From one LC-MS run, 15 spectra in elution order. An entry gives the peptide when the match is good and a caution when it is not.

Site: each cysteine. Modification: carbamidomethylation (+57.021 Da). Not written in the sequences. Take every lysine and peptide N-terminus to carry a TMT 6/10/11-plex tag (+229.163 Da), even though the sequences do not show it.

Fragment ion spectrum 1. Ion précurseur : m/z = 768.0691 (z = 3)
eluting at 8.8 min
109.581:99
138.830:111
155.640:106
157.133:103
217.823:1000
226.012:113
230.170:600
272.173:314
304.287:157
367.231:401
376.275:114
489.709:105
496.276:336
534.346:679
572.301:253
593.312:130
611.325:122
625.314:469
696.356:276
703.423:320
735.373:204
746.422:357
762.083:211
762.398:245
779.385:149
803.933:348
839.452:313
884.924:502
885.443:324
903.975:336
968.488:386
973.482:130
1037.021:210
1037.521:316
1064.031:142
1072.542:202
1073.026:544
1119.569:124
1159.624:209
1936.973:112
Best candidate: HEEAPGHRPTTNPN[+0.9840]ASK
Estimated confidence: confident
Intensity explained: 52%; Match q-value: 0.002; Protein's organism: Rattus norvegicus
Assignments: 230.17 = whole tag, 367.23 = b1, 376.28 = y1, 496.28 = b2, 534.35 = y3, 572.30 = b8^2+, 625.31 = b3, 696.36 = b4, 746.42 = y5, 762.40 = precursor-NH3^3+, 803.93 = y13^2+, 839.45 = y14^2+, 884.92 = b14^2+, 903.98 = y15^2+, 968.49 = y16^2+, 1159.62 = y9

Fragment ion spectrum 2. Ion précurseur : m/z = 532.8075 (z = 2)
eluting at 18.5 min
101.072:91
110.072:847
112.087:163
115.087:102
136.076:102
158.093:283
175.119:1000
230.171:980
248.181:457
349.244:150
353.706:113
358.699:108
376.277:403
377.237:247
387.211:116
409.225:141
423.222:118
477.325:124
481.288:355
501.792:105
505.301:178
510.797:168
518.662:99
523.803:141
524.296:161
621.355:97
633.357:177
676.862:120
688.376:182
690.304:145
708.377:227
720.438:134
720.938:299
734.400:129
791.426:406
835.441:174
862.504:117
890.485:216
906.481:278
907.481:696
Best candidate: FQQTGVR
Estimated confidence: confident
Intensity explained: 46%; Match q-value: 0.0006; Protein's organism: Rattus norvegicus; Termini: one end was not made by the enzyme
Assignments: 101.07 = Q immonium, 112.09 = R-NH3 immonium, 158.09 = y1-NH3, 175.12 = y1, 230.17 = whole tag, 349.24 = a1, 377.24 = b1, 505.30 = b2, 523.80 = precursor-H2O^2+, 524.30 = precursor-NH3^2+, 633.36 = b3, 688.38 = y6, 734.40 = b4, 791.43 = b5, 862.50 = a6, 890.49 = b6

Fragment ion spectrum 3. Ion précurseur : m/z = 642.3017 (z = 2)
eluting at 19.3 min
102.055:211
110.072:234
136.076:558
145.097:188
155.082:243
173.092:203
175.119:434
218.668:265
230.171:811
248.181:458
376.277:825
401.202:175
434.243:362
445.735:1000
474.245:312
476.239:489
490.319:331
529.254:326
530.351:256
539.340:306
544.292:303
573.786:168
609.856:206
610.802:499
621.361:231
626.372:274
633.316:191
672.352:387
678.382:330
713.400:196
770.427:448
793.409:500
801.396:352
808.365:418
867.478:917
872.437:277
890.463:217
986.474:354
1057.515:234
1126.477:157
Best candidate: MDSICGSER
Estimated confidence: possible
Assignments: 102.06 = E immonium, 175.12 = y1, 230.17 = whole tag, 476.24 = b2, 808.37 = y7

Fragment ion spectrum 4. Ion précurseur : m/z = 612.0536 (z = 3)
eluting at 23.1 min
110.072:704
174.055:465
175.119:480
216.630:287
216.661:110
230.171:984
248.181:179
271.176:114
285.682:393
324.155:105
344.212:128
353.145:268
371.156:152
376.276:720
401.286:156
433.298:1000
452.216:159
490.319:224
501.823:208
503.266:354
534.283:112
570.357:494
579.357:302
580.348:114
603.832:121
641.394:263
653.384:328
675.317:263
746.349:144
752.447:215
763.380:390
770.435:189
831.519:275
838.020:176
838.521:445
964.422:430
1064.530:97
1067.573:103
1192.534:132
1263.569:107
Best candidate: NVTTKPSATVK at M+1
Estimated confidence: possible
Assignments: 230.17 = whole tag, 344.21 = b1, 376.28 = y1, 501.82 = b5^2+, 831.52 = y6

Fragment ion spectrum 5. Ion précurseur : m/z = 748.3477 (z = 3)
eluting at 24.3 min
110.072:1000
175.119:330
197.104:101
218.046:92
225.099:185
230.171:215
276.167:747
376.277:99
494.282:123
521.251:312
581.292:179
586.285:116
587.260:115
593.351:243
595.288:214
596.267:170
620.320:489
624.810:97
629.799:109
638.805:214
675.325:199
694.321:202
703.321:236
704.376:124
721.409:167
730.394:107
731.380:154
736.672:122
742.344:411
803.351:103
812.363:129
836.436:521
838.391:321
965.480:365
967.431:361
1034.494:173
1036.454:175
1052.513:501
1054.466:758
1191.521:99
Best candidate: YTVQDESHSEW[+31.9898]VSCVR
Estimated confidence: probable
Intensity explained: 83%; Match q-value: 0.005
Assignments: 110.07 = H immonium, 175.12 = y1, 197.10 = int SH-CO, 225.10 = int SH, 230.17 = whole tag, 494.28 = b2, 521.25 = y4, 586.29 = b8-H2O^2+, 587.26 = y9-H2O^2+, 593.35 = b3, 595.29 = b8^2+, 596.27 = y9^2+, 620.32 = y5, 629.80 = b9-H2O^2+, 638.81 = b9^2+, 694.32 = b10-H2O^2+, 703.32 = b10^2+, 704.38 = b4-NH3, 721.41 = b4, 742.34 = precursor-H2O^3+, 803.35 = b11-H2O^2+, 812.36 = b11^2+, 836.44 = b5, 838.39 = y6, 965.48 = b6, 967.43 = y7, 1034.49 = b7-H2O, 1036.45 = y8-H2O, 1052.51 = b7, 1054.47 = y8, 1191.52 = y9

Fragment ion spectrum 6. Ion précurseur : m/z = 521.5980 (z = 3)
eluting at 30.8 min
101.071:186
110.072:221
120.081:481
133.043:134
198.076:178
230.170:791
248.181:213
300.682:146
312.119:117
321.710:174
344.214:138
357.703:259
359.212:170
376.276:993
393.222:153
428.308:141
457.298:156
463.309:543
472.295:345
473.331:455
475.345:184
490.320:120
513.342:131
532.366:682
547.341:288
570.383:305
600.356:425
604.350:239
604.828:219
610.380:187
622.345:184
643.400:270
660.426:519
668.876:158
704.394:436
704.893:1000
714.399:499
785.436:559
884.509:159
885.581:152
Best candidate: LCSDSCFSK at M+1
Estimated confidence: possible
Assignments: 120.08 = F immonium, 133.04 = C(cam) immonium, 230.17 = whole tag, 376.28 = y1, 463.31 = y2, 610.38 = y3

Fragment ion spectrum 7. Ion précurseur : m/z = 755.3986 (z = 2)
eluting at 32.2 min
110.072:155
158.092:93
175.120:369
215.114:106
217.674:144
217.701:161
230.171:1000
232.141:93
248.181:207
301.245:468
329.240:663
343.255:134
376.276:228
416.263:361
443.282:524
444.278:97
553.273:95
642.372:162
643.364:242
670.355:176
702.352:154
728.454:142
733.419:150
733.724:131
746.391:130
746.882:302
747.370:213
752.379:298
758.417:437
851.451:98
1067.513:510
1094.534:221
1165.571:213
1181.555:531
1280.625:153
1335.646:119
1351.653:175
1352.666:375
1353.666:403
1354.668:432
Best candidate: VNPD[-18.0106]DVGGEALGR
Estimated confidence: possible
Close rivals: VNPDD[-18.0106]VGGEALGR [possible]
Assignments (best match): 158.09 = y1-NH3, 175.12 = y1, 215.11 = y2-NH3, 230.17 = whole tag, 232.14 = y2, 301.25 = a1, 329.24 = b1, 416.26 = y4, 443.28 = b2, 746.39 = precursor-H2O^2+, 746.88 = precursor-NH3^2+, 752.38 = b5, 758.42 = y8, 851.45 = b6, 1067.51 = y11, 1094.53 = b9, 1165.57 = b10, 1181.56 = y12

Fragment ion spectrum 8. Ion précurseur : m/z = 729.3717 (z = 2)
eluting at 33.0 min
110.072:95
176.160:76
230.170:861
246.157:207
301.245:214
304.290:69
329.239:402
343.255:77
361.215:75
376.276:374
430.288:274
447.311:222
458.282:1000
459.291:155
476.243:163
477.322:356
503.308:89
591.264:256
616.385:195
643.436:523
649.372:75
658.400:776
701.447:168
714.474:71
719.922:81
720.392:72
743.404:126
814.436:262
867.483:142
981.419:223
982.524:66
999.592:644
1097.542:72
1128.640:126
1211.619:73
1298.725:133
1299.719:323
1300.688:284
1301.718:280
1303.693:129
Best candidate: MN[+0.9840]DAFGDTK
Estimated confidence: confident
Intensity explained: 26%; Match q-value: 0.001
Assignments: 230.17 = whole tag, 361.22 = b1, 376.28 = y1, 476.24 = b2, 477.32 = y2, 591.26 = b3, 649.37 = y4, 867.48 = y6, 981.42 = b7, 1097.54 = y8

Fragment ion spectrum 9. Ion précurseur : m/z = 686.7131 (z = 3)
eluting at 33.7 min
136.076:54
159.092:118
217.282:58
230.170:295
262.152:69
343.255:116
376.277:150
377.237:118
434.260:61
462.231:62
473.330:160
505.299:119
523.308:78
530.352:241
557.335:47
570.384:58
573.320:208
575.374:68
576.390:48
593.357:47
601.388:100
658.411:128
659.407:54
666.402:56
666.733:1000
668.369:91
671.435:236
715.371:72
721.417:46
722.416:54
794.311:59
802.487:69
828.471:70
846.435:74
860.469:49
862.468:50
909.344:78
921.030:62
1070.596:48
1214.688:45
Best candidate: LNITPSSGATGNN[+0.9840]AGPK
Estimated confidence: possible
Close rivals: LNITPSSGATGN[+0.9840]NAGPK [possible]
Assignments (best match): 230.17 = whole tag, 343.26 = b1, 376.28 = y1, 473.33 = y2, 530.35 = y3, 570.38 = b3, 601.39 = y4, 671.44 = b4

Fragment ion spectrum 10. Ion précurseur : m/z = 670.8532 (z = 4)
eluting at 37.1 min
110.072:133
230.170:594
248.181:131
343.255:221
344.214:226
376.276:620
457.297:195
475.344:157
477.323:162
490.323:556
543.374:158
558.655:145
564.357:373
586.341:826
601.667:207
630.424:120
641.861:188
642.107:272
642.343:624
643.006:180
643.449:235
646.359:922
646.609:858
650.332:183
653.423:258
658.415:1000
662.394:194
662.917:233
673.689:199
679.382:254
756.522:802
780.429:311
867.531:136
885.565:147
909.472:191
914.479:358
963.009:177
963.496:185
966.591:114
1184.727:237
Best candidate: LFPAPPEKS[+79.9663]HEETDSTK
Estimated confidence: probable
Intensity explained: 51%; Protein's organism: Rattus norvegicus
Assignments: 110.07 = H immonium, 230.17 = whole tag, 343.26 = b1, 376.28 = y1, 477.32 = y2, 490.32 = b2, 564.36 = y3, 646.36 = precursor-H3PO4^4+, 646.61 = precursor-H3PO4^4+ iso1, 658.42 = b4, 679.38 = y4, 780.43 = y5, 909.47 = y6, 914.48 = y12-H3PO4^2+, 963.01 = y13-H3PO4^2+

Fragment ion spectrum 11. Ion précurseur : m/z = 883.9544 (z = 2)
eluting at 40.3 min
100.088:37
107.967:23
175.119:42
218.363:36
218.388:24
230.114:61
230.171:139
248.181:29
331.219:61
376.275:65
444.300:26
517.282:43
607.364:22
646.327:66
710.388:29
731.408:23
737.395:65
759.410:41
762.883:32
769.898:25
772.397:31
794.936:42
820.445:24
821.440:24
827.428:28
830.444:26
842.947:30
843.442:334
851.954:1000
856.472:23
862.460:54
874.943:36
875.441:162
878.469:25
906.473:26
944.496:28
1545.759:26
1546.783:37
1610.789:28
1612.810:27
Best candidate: TGEEIFGTIGM[+15.9949]RPN
Estimated confidence: likely
Assignments: 230.11 = y2, 230.17 = whole tag, 331.22 = b1, 517.28 = b3, 646.33 = b4, 759.41 = b5, 851.95 = precursor-CH4SO^2+, 874.94 = precursor-H2O^2+, 875.44 = precursor-NH3^2+, 906.47 = b6, 944.50 = y9-CH4SO

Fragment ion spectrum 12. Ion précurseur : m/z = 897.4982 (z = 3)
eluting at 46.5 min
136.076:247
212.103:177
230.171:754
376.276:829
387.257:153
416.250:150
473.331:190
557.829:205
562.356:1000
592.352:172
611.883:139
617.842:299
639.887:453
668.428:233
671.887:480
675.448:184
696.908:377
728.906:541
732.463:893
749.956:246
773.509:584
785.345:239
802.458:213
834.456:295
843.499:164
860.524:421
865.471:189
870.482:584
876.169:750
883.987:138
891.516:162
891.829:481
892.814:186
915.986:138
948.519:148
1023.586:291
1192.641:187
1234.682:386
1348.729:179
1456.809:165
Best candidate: WKPPM[+15.9949]IDNPNYQGIWK
Estimated confidence: likely
Close rivals: WKPP[+15.9949]MIDNPNYQGIWK [unlikely]; WKP[+15.9949]PMIDNPNYQGIWK [unlikely]
Protein's organism: Rattus norvegicus
Assignments (best match): 136.08 = Y immonium, 212.10 = int NP, 230.17 = whole tag, 376.28 = y1, 387.26 = b2^2+, 416.25 = b1, 557.83 = b5^2+, 562.36 = y2, 617.84 = y8^2+, 671.89 = b7^2+, 675.45 = y3, 728.91 = b8^2+, 732.46 = y4, 773.51 = b2, 834.46 = b10^2+, 843.50 = y5-NH3, 860.52 = y5, 876.17 = precursor-CH4SO^3+, 891.83 = precursor-NH3^3+, 915.99 = b11^2+, 1023.59 = y6, 1234.68 = y8, 1348.73 = y9, 1456.81 = b8

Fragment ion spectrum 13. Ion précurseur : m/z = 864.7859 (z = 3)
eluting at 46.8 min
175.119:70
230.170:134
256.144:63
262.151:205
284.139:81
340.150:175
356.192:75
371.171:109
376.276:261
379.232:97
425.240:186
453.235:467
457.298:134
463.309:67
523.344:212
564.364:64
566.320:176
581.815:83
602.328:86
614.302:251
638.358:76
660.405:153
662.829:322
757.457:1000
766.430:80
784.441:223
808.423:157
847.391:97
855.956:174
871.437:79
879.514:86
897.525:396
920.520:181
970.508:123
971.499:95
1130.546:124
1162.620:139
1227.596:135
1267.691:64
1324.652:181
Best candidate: NLPETIPWSPPPSVGASGTPDSR at M+1
Estimated confidence: probable
Intensity explained: 38%; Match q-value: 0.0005; Protein's organism: Rattus norvegicus
Assignments: 175.12 = y1, 230.17 = whole tag, 262.15 = y2, 371.17 = int PWS, 457.30 = b2, 614.30 = y13^2+, 662.83 = y14^2+, 766.43 = b5-H2O, 784.44 = b5, 847.39 = y9, 879.51 = b6-H2O, 897.53 = b6, 1130.55 = y12, 1227.60 = y13, 1267.69 = b9, 1324.65 = y14

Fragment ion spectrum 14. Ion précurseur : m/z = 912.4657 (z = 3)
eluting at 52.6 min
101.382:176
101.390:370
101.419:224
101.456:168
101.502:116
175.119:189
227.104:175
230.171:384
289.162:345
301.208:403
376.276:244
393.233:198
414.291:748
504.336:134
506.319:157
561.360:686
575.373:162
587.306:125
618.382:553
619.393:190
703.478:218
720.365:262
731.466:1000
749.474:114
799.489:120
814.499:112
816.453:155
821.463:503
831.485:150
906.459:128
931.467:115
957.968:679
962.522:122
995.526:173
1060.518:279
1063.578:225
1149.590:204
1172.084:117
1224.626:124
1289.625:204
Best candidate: YILSDSSPVPEFPVAYLTSENR with a sodium ion in place of a proton (+21.982 Da); the site is not settled
Estimated confidence: possible
Assignments: 175.12 = y1, 230.17 = whole tag, 289.16 = y2, 393.23 = b1, 506.32 = b2, 619.39 = b3, 821.46 = b5, 906.46 = precursor-H2O^3+, 957.97 = y17^2+, 995.53 = b7, 1149.59 = y10, 1172.08 = y21^2+

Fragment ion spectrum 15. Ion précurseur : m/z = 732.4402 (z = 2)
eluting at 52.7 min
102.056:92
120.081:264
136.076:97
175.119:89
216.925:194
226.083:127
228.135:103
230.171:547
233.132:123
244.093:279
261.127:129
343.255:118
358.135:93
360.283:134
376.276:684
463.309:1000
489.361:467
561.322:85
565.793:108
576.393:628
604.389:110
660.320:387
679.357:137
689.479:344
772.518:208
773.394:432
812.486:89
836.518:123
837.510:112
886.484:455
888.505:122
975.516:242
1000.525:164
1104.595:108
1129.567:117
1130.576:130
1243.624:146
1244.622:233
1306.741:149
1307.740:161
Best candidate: LW[+31.9898]WLDLK
Estimated confidence: probable
Intensity explained: 25%; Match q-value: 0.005; Protein's organism: Rattus norvegicus
Assignments: 230.17 = whole tag, 343.26 = b1, 376.28 = y1, 489.36 = y2, 561.32 = b2, 604.39 = y3, 975.52 = b5, 1104.60 = y6-NH3

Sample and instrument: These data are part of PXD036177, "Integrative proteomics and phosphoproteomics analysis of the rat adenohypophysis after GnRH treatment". The biological source of the sample is Rattus norvegicus. Conditions of this sample: material: adenohypophysis; multiplexed conditions: negative control and GnRH (gonadorelin) treated. The digestion used trypsin. Spectra were recorded on Q Exactive HF using HCD fragmentation.